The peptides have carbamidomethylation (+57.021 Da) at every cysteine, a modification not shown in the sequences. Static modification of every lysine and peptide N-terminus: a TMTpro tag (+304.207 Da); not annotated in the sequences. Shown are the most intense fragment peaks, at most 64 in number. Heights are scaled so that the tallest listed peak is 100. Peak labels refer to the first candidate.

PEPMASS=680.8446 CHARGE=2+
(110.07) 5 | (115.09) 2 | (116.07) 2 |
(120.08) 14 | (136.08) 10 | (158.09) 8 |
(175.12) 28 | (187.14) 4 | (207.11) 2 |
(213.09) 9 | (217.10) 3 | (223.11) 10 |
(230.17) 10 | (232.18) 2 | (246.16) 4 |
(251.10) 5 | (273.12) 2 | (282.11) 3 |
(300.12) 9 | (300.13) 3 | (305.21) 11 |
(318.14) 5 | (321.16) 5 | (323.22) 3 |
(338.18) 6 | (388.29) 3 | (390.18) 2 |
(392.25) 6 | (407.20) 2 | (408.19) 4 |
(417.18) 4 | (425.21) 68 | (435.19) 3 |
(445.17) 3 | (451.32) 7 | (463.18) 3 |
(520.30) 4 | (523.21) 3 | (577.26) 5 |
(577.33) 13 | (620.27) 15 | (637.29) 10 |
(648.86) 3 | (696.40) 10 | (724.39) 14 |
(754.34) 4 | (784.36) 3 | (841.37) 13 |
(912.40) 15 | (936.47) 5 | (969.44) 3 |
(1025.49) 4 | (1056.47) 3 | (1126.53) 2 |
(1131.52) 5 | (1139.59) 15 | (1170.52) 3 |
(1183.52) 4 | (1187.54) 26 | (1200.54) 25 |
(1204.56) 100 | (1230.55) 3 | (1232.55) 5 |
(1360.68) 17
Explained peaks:
y1 +R 175.12
y2 +Y 338.18
y3 +S 425.21
y5 +PD 637.29
y6 +F 784.36
y8 +QG 969.44
b1 +S 392.25
b2 +Q 520.30
b3 +G 577.33
b4 +F 724.39
b6 +PD 936.47
y1-17 158.09
y2-17 321.16
y3-18 407.20
y3-17 408.19
y4-17 523.21
y5-17 620.27
a4 696.40
prec 1360.68
int PDS-18 282.11
int PDS 300.12
int GFPD 417.18
int PDSY 463.18
imm. F 120.08
imm. Y 136.08
tag ion 305.21
Candidates:
- SQGFPDSYR	very strong, 99%
Mods: only the fixed ones
Molecular formula: C54[13C]7H90N14[15N]2O19
Monoisotopic mass: 1359.6744 Da
Intensity explained: 46%
Bond coverage: 7 of 8
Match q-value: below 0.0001
Species: Mus musculus
Neutral mass: 1359.675 Da
Order not fixed by the main ion series: P5-D6

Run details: The sample derives from Mus musculus. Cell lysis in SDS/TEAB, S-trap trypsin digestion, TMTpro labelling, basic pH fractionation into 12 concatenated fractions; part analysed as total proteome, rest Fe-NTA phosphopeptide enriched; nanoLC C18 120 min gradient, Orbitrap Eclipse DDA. Conditions of this sample: material: chondrocytes; extract: total protein (unenriched); fraction: 09. The digesting enzyme was trypsin.